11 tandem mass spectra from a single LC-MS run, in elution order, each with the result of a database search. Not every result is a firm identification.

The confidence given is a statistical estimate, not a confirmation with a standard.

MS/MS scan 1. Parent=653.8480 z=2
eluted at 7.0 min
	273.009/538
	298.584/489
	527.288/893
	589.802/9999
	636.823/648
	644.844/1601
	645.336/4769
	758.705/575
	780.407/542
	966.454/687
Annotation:
780.41 → y6
966.45 → y8 +GE
527.29 → b5
644.84 → parent-H2O++
645.34 → parent-NH3++
Call: IARGEYREGQK
Chance of being right: 0.60

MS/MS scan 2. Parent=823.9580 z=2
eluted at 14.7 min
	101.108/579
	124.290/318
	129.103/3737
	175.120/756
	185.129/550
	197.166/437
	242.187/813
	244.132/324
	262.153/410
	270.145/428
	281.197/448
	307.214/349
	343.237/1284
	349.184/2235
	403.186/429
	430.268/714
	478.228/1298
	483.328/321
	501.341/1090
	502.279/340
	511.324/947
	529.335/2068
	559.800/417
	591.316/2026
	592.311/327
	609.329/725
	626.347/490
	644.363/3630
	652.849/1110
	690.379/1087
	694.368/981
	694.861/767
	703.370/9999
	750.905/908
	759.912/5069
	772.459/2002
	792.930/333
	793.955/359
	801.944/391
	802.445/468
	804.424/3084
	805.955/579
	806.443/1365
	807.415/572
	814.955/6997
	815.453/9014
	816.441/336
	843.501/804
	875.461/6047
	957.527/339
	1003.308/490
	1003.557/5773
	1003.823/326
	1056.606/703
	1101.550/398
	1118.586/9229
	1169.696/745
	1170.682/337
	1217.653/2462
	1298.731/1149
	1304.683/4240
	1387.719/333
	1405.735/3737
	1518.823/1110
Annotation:
175.12 → y1 +R
262.15 → y2 +S
349.18 → y3 +S
478.23 → y4 +E
591.32 → y5 +L
690.38 → y6 +V
804.42 → y7 +N
875.46 → y8 +A
1003.56 → y9 +K
502.28 → y9++
1118.59 → y10 +D
559.80 → y10++
1217.65 → y11 +V
609.33 → y11++
1304.68 → y12 +S
652.85 → y12++
1405.74 → y13 +T
703.37 → y13++
1518.82 → y14 +L
759.91 → y14++
242.19 → b2 +KL
343.24 → b3 +T
430.27 → b4 +S
529.34 → b5 +V
644.36 → b6 +D
772.46 → b7 +K
843.50 → b8 +A
1056.61 → b10 +NV
1169.70 → b11 +L
1298.73 → b12 +E
1101.55 → y10-NH3
1387.72 → y13-H2O
694.37 → y13-H2O++
694.86 → y13-NH3++
750.91 → y14-H2O++
511.32 → b5-H2O
626.35 → b6-H2O
101.11 → a1
501.34 → a5
814.96 → parent-H2O++
815.45 → parent-NH3++
244.13 → internal DK
403.19 → internal TSVD
Call: KLTSVDKANVLESSR
Chance of being right: 0.99
Precursor mass error: +0.9 ppm

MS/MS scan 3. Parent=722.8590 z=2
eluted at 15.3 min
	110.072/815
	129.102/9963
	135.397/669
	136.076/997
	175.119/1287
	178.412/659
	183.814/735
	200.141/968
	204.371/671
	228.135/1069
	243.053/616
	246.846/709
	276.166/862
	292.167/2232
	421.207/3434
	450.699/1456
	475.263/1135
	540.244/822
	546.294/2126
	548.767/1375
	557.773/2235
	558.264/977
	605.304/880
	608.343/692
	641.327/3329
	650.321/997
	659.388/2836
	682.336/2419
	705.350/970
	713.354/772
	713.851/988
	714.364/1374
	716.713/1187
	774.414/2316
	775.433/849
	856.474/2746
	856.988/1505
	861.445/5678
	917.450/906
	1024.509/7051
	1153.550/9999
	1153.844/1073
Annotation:
175.12 → y1 +R
276.17 → y2 +T
475.26 → y4 +AQ
546.29 → y5 +A
659.39 → y6 +L
774.41 → y7 +D
861.45 → y8 +S
1024.51 → y9 +Y
1153.55 → y10 +E
641.33 → y11++ +K
292.17 → b2 +YK
421.21 → b3 +E
713.85 → parent-H2O++
136.08 → imm. Y
Call: YKEYSDLAAQTR
Chance of being right: 0.99
Precursor mass error: +2.8 ppm

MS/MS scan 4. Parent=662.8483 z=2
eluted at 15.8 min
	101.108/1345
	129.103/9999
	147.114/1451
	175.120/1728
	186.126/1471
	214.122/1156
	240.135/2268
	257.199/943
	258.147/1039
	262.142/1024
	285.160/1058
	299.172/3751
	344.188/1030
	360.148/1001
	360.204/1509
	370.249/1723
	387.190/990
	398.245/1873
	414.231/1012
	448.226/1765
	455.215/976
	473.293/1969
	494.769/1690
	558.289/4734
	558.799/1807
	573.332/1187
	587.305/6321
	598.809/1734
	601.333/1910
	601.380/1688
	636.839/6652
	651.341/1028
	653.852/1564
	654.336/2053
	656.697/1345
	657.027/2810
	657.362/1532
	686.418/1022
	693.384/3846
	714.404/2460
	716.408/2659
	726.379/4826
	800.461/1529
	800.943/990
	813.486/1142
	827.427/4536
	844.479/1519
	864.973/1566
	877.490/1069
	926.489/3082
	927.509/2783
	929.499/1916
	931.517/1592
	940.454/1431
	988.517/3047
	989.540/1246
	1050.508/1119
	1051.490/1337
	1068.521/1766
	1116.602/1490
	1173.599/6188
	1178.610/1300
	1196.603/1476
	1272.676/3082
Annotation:
147.11 → y1 +K
262.14 → y2 +D
448.23 → y3 +W
940.45 → y7
1068.52 → y8 +Q
1196.60 → y9 +K
598.81 → y9++
257.20 → b2 +KK
877.49 → b7
1178.61 → b9 +WD
129.10 → y1-H2O
1050.51 → y8-H2O
1051.49 → y8-NH3
101.11 → a1
653.85 → parent-H2O++
654.34 → parent-NH3++
Call: KKQTYIDWDK
Chance of being right: 0.90
Precursor mass error: -0.2 ppm
Likely interfering peptide: KEETIIVGGAGSQDKINAR [z=3] - y1 175.12, b2 258.15, y3 360.20, b3 387.19, y4 473.29, b7 813.49, y7 844.48, y13 1272.68

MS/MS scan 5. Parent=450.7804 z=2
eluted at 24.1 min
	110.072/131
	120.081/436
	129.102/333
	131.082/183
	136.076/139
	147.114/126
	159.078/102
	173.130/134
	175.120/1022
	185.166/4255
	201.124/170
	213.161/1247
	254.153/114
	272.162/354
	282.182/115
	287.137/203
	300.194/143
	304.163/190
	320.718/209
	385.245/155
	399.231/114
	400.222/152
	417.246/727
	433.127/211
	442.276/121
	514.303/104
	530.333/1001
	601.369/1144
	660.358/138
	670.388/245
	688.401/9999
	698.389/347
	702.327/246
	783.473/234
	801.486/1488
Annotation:
175.12 → y1 +R
304.16 → y2 +E
417.25 → y3 +I
530.33 → y4 +L
601.37 → y5 +A
688.40 → y6 +S
801.49 → y7 +L
213.16 → b2 +VL
300.19 → b3 +S
287.14 → y2-NH3
400.22 → y3-NH3
670.39 → y6-H2O
783.47 → y7-H2O
282.18 → b3-H2O
185.17 → a2
131.08 → internal SA-CO
159.08 → internal SA
173.13 → internal LS-CO
201.12 → internal LS
254.15 → internal LSA-H2O
272.16 → internal LSA
385.25 → internal LSAL
Call: VLSALIER
Chance of being right: 0.99
Precursor mass error: +2.5 ppm

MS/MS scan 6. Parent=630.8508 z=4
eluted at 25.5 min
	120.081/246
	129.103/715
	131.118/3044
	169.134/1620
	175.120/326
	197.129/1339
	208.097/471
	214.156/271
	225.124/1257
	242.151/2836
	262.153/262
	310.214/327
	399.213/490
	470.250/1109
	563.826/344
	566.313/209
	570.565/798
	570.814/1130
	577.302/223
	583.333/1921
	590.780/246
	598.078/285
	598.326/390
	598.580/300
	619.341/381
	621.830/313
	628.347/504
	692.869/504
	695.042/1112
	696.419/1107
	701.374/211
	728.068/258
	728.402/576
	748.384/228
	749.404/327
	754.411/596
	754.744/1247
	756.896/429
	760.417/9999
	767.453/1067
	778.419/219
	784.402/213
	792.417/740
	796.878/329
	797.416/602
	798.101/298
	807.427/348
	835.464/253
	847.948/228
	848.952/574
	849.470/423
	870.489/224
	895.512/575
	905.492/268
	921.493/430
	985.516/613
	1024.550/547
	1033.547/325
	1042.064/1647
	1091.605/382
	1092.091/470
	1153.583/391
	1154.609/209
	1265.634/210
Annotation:
175.12 → y1 +R
262.15 → y2 +S
399.21 → y3 +H
470.25 → y4 +A
583.33 → y5 +L
696.42 → y6 +I
767.45 → y7 +A
895.51 → y8 +Q
1024.55 → y9 +E
1153.58 → y10 +E
577.30 → y10++
847.95 → y14++
921.49 → y15++ +F
985.52 → y16++ +Q
1042.06 → y17++ +L
695.04 → y17+++
1091.61 → y18++ +V
728.07 → y18+++
760.42 → y19+++ +P
570.57 → y19++++
242.15 → b2 +LQ
566.31 → y5-NH3
1033.55 → y17-NH3++
225.12 → b2-NH3
214.16 → a2
169.13 → internal PV-CO
197.13 → internal PV
310.21 → internal PVL
120.08 → imm. F
570.81 → y19++++ M+1
728.40 → y18+++ M+1
Call: LQPVLQFREQKEEQAILAHSR
Chance of being right: 0.99
Precursor mass error: +5.2 ppm

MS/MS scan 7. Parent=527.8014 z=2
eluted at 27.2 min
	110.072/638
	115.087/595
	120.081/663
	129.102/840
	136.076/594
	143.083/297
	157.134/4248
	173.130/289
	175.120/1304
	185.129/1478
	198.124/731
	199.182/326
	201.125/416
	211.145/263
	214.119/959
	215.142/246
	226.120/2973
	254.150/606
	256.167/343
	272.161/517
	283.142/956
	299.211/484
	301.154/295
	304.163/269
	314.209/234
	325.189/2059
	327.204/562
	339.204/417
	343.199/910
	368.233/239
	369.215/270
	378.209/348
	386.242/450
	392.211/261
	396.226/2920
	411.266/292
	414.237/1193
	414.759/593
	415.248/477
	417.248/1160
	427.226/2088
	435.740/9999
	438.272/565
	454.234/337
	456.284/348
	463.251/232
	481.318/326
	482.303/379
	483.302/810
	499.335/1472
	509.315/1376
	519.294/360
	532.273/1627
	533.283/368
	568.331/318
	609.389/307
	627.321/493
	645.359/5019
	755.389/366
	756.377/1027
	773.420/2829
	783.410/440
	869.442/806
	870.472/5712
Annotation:
175.12 → y1 +R
304.16 → y2 +E
417.25 → y3 +L
532.27 → y4 +D
645.36 → y5 +I
773.42 → y6 +Q
870.47 → y7 +P
435.74 → y7++
185.13 → b2 +AL
378.21 → y6-H2O++
427.23 → y7-NH3++
157.13 → a2
198.12 → internal PQ-CO
211.15 → internal LP
226.12 → internal PQ
339.20 → internal LPQ
454.23 → internal PQID
Call: ALPQIDLER
Chance of being right: 0.99
Precursor mass error: +6.1 ppm

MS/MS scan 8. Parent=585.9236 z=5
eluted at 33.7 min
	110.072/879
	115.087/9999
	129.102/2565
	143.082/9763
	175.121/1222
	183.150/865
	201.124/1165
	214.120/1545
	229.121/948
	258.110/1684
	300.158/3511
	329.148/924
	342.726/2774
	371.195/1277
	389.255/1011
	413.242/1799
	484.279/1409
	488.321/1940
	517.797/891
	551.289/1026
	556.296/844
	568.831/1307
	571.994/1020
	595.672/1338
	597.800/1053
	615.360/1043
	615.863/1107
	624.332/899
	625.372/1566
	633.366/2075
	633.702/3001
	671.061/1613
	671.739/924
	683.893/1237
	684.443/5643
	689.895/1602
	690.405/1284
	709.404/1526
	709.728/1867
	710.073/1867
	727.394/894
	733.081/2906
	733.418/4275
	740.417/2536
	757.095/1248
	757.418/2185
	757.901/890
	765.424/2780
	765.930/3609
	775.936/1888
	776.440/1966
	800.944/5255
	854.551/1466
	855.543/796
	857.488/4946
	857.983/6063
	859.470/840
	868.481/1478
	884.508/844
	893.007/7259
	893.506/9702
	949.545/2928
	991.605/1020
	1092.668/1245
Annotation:
175.12 → y1 +R
568.83 → y9++
625.37 → y10++ +I
689.90 → y11++ +E
740.42 → y12++ +T
775.94 → y13++ +A
868.48 → y15++ +GQ
624.33 → b12++
859.47 → y15-H2O++
110.07 → imm. H
776.44 → y13++ M+1
Call: IM(+15.99)LHQPLGGVQGQATEIEIHAREILR
Chance of being right: 0.90
Precursor mass error: +5.5 ppm

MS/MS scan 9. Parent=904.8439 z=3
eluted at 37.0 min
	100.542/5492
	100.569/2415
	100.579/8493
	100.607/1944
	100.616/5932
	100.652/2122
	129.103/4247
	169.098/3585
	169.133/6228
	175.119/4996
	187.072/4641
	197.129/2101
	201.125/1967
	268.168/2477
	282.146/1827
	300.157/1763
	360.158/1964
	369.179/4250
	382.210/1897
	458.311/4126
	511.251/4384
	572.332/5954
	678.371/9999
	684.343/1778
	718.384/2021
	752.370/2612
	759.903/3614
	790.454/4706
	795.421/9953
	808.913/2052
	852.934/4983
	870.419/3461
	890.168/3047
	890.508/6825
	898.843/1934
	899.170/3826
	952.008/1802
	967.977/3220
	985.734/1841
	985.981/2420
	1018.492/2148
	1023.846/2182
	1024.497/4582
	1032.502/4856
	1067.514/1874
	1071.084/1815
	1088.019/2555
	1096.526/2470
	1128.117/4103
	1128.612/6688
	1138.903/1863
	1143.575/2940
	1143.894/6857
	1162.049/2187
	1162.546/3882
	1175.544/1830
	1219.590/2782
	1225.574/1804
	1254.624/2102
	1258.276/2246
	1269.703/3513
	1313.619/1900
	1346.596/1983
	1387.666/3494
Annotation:
175.12 → y1 +R
458.31 → y4 +VLA
790.45 → y21+++
890.51 → b16++
1128.12 → b20++
1269.70 → b23++ +VLA
197.13 → b2-H2O
898.84 → parent-H2O+++
899.17 → parent-NH3+++
1128.61 → b20++ M+1
Call: TLEVLVRQPLELTGTEGRFDVLAR
Chance of being right: 0.60

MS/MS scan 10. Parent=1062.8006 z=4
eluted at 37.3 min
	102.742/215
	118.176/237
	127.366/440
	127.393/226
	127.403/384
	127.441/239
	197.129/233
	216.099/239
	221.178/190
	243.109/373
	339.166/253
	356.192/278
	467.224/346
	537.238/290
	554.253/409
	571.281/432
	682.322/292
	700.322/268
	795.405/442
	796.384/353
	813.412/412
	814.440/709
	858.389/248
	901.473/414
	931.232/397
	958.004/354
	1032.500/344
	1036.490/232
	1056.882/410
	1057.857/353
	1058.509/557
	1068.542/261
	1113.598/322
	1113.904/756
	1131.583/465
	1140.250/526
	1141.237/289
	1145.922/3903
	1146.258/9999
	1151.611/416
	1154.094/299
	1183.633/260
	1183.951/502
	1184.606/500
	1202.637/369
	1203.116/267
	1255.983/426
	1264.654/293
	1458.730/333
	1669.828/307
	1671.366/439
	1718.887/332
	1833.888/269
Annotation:
814.44 → y7
901.47 → y8 +S
1032.50 → y9 +M
1131.58 → y10 +V
1264.65 → y22++
1669.83 → y29++
1145.92 → y30+++ +P
1183.63 → y31+++ +L
700.32 → b6
813.41 → b7 +L
339.17 → b3-H2O
467.22 → b4-H2O
554.25 → b5-H2O
682.32 → b6-H2O
795.41 → b7-H2O
796.38 → b7-NH3
356.19 → internal LNQ
1146.26 → y30+++ M+1
Call: ELNQSQLPPQAQTWVNLHLKYTHGYGIVMSPVNEVTR
Chance of being right: 0.60

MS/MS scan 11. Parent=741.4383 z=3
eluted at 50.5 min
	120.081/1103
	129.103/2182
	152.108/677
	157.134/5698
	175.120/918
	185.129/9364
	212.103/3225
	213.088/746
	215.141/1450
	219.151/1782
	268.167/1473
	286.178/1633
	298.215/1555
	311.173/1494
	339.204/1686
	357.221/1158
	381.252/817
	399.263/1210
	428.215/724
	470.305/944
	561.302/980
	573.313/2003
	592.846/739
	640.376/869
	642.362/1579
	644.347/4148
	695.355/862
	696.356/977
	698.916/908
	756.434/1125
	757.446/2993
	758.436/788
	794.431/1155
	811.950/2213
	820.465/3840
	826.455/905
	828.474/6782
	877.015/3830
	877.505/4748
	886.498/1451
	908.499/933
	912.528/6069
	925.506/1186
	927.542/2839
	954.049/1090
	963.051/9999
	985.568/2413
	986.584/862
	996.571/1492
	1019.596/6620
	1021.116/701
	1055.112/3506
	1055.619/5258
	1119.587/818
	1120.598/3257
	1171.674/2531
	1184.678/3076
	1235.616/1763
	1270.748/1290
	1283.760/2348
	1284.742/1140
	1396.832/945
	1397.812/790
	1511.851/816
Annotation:
175.12 → y1 +R
573.31 → y5
644.35 → y6 +A
757.45 → y7 +L
828.47 → y8 +A
927.54 → y9 +V
1184.68 → y11 +EK
592.85 → y11++
1283.76 → y12 +V
1396.83 → y13 +L
698.92 → y13++
1511.85 → y14 +D
756.43 → y14++
820.47 → y15++ +Q
877.02 → y16++ +I
912.53 → y17++ +A
963.05 → y18++ +T
1019.60 → y19++ +L
1055.11 → y20++ +A
185.13 → b2 +IA
298.22 → b3 +L
399.26 → b4 +T
470.31 → b5 +A
811.95 → y15-NH3++
954.05 → y18-H2O++
381.25 → b4-H2O
157.13 → a2
215.14 → internal LT
268.17 → internal ALT-H2O
286.18 → internal ALT
428.22 → internal AIQD
1055.62 → y20++ M+1
Call: IALTAIQDLVEKVALAQNGVR
Chance of being right: 0.99
Precursor mass error: +6.1 ppm

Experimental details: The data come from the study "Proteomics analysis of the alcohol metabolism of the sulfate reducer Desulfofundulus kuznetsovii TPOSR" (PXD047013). This one is from Desulfofundulus sp. TPOSR. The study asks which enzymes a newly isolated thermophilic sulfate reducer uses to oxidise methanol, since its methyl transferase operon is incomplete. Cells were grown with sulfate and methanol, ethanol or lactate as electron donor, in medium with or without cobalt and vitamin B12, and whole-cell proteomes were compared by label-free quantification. Recorded for this sample: strain: TPOSR (DSM 110707); genome: GCF_011393055.1; material: cells; treatment: lactate (20 mM) as electron donor; time: mid-exponential phase. Protease: trypsin. Instrument: Orbitrap Exploris 480, HCD.